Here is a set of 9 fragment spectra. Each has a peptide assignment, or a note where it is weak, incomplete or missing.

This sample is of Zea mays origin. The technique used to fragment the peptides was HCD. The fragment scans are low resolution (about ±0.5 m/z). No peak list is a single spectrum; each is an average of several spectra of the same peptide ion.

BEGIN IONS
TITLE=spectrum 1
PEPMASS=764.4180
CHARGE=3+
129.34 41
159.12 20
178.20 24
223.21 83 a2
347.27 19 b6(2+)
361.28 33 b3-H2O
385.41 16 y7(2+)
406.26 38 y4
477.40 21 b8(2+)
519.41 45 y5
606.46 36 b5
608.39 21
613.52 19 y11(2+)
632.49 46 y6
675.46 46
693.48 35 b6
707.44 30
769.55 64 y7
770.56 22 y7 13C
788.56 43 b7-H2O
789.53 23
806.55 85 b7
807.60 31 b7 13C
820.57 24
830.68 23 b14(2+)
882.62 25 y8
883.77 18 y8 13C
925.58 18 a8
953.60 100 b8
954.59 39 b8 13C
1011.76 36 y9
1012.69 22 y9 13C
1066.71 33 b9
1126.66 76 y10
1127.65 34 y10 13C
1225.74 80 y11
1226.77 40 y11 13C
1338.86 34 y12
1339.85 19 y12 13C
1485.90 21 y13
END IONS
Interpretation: HIQQVSLFIVDELHLLGSDK (prob. 99%)
Modified residues: none
Explained intensity: 85%
Bonds covered: 12 of 19
Order taken from the database: H1-V5, G17-K20

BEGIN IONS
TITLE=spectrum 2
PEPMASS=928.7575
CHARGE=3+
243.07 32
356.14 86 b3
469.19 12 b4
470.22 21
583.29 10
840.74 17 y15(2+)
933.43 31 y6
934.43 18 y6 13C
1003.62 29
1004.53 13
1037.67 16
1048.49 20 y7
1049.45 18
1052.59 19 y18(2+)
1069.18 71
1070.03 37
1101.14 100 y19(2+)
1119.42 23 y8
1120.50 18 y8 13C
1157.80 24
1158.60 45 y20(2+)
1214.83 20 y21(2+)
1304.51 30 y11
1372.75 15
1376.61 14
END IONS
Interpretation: IIEIN[+0.9840]PYM[+15.9949]LGTM[+15.9949]AGGAADC[+57.0215]QFWHR (prob. 65%); IIEINPYM[+15.9949]LGTM[+15.9949]AGGAADC[+57.0215]Q[+0.9840]FWHR (prob. 20%)

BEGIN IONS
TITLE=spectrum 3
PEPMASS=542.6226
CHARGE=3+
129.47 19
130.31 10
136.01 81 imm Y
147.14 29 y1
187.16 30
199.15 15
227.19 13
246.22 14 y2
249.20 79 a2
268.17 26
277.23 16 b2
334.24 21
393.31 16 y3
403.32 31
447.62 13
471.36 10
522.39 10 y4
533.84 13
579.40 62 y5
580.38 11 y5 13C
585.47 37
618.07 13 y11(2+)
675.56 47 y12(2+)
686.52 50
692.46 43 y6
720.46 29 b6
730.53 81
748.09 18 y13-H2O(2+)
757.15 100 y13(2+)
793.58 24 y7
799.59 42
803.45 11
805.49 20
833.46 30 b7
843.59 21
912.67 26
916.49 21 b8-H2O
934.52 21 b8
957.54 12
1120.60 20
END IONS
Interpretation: IYDRDGLTLGEFVK (prob. 99%)
Modified residues: none
Explained intensity: 56%
Bonds covered: 11 of 13
Order taken from the database: R4-G6

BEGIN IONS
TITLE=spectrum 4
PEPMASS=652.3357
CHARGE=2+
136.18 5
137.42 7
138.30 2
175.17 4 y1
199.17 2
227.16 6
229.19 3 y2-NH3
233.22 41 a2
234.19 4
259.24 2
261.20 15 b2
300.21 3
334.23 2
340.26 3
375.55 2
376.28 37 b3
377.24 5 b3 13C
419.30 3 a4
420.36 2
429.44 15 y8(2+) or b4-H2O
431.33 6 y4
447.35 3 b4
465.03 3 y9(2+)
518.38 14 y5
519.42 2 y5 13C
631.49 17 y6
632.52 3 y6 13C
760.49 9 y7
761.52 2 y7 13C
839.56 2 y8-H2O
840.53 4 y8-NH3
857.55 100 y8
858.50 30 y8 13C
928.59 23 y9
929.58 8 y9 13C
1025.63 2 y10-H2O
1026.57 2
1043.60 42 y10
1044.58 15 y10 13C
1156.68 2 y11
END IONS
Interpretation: FLDAPELSGQAR (prob. 99%)
Modified residues: none
Explained intensity: 91%
Bonds covered: 9 of 11
Order taken from the database: G9-A11

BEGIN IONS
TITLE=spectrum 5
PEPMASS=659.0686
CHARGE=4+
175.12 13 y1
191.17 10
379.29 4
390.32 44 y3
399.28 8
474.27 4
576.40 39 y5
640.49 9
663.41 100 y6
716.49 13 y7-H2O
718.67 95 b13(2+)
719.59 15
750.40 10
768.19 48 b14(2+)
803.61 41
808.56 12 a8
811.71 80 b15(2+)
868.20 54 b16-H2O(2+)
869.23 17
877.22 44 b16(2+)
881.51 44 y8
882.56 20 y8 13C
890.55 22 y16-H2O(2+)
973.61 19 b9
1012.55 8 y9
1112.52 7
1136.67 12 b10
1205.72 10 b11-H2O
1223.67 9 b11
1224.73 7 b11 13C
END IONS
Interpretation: HRGAITSIHYSPDVSMFASADTNR (prob. 90%)
Modified residues: none
Explained intensity: 84%
Bonds covered: 11 of 23
Order taken from the database: H1-H9, P12-D13, F17-A18, A20-D21, T22-N23

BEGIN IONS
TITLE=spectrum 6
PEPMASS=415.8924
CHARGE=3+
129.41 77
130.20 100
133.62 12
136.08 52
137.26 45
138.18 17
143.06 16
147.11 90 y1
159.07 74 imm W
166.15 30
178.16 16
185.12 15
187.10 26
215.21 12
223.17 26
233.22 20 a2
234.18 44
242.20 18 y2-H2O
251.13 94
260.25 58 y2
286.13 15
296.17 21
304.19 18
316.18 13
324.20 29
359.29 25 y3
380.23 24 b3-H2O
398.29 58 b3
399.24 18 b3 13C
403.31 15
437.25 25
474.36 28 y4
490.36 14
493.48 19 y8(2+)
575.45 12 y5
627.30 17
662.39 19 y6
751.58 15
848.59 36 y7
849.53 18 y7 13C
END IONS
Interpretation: FLHWSTDVLK (prob. 99%)
Modified residues: none
Explained intensity: 40%
Bonds covered: 8 of 9
Order taken from the database: F1-L2

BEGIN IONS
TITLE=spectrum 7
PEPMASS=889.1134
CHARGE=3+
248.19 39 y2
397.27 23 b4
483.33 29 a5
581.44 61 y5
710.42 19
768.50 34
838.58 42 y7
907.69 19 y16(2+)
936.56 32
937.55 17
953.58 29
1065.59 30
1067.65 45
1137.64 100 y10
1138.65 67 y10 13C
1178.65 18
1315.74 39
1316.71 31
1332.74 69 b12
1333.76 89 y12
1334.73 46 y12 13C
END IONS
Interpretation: GPLENLLDHLDDPVANNAWVYATK (prob. 90%)
Modified residues: none
Explained intensity: 67%
Bonds covered: 7 of 23
Order taken from the database: G1-E4, N5-D8, H9-D12, P13-V14, A15-N17, A18-W19, V20-A22, T23-K24

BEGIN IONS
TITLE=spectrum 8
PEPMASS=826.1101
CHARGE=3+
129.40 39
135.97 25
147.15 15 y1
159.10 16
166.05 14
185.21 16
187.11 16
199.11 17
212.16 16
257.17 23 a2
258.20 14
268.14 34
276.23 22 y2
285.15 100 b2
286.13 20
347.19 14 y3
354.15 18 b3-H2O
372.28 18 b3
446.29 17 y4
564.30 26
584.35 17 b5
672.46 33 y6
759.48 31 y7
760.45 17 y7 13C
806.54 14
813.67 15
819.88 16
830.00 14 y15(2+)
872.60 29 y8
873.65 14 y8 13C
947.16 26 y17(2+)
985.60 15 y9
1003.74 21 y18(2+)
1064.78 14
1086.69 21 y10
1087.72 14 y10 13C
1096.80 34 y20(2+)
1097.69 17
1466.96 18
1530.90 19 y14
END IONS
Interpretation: FHSVISFKPTM[+15.9949]VTILSPEVAEK (prob. 99%)
Modified residues: oxidation on M11
Explained intensity: 61%
Bonds covered: 15 of 21
Order taken from the database: F1-H2, S6-F7, P9-V12, P17-E18

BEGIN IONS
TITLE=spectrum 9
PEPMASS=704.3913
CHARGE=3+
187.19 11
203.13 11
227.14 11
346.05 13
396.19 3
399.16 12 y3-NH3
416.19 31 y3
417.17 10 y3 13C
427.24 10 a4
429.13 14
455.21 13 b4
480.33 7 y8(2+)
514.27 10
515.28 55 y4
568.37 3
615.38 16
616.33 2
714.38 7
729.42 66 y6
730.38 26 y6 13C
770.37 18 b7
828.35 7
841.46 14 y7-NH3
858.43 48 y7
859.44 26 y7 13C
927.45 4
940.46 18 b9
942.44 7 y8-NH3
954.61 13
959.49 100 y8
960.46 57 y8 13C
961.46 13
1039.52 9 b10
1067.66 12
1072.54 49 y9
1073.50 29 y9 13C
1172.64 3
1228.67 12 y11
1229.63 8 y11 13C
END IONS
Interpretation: IDIIAEDLGVITEDVVQLR (prob. 99%)
Modified residues: none
Explained intensity: 80%
Bonds covered: 10 of 18
Order taken from the database: I1-I4, A5-D7, D14-V15, Q17-R19